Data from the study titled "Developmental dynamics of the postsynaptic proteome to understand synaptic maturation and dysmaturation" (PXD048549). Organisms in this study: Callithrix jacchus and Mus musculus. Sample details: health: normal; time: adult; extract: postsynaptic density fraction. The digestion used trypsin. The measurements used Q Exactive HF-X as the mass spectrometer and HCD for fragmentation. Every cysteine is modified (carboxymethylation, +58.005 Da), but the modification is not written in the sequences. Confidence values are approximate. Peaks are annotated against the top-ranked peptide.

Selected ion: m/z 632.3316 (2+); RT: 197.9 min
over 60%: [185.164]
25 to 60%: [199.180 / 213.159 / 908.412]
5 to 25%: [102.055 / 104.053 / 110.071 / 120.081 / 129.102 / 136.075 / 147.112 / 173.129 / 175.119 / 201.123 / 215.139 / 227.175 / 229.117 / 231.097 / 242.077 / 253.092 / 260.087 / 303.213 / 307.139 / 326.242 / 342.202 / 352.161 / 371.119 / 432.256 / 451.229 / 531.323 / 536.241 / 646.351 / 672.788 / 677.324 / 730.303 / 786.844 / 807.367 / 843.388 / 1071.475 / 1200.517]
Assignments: 175.12 y(1); 432.26 y(4); 531.32 y(5); 231.10 b(2); 102.06 imm(E); 104.05 imm(M)
Best hit: TELLM[Oxidation]EVASVR (90%)
PTMs: oxidation on M5; Calculated mass: 1262.6540 Da; Precursor error: -4.3 ppm; Matched intensity: 10%; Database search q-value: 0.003